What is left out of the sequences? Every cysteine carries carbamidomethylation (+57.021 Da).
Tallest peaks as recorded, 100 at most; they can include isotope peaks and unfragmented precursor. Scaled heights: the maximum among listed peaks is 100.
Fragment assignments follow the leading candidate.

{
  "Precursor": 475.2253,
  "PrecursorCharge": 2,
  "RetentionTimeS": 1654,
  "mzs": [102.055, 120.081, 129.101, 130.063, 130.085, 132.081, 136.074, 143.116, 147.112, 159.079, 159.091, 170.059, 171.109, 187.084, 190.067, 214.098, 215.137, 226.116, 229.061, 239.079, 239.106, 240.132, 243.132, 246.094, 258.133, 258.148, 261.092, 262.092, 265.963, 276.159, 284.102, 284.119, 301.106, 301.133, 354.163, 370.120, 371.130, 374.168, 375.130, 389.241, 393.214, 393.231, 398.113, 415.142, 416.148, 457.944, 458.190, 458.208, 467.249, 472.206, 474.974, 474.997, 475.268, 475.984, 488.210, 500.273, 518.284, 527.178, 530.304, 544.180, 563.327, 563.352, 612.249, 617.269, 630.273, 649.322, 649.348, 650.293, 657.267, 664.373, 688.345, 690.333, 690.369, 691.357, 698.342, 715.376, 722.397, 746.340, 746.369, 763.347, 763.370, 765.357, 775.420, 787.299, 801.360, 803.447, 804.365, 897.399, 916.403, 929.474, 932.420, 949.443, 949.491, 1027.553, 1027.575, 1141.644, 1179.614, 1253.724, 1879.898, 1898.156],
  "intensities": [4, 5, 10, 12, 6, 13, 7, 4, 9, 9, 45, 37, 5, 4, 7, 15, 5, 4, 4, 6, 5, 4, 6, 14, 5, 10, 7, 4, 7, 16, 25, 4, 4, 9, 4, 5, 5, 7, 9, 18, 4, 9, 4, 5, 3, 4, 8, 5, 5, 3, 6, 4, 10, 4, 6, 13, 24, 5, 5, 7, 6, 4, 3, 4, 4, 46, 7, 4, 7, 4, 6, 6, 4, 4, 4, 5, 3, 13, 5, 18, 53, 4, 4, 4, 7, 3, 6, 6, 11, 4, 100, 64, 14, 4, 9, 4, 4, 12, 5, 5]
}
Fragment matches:
y1 +K	147.11
y2 +E	276.16
y3 +L	389.24
y4 +E	518.28
y5 +M	649.32
y6 +N	763.37
b2 +WN	301.13
y1-H2O	129.10
y1-NH3	130.09
y2-H2O	258.15
y4-H2O	500.27
y6-NH3	746.34
b2-NH3	284.10
b3-NH3	415.14
b4-NH3	544.18
b5-NH3	657.27
p	949.44
Imm-E	102.06
Imm-W	159.09
ID: WNMELEK
Match confidence: secure, 99%
Molecular formula: C42H64N10O13S | Error: -1.5 ppm | Backbone bonds with an ion: 6 of 6 | Measured neutral mass: 948.436 Da | Order not shown by the fragments: none

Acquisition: The biological source of the sample is Schistosoma haematobium. Proteins were proteolysed with trypsin. The instrument in this experiment was TripleTOF 5600.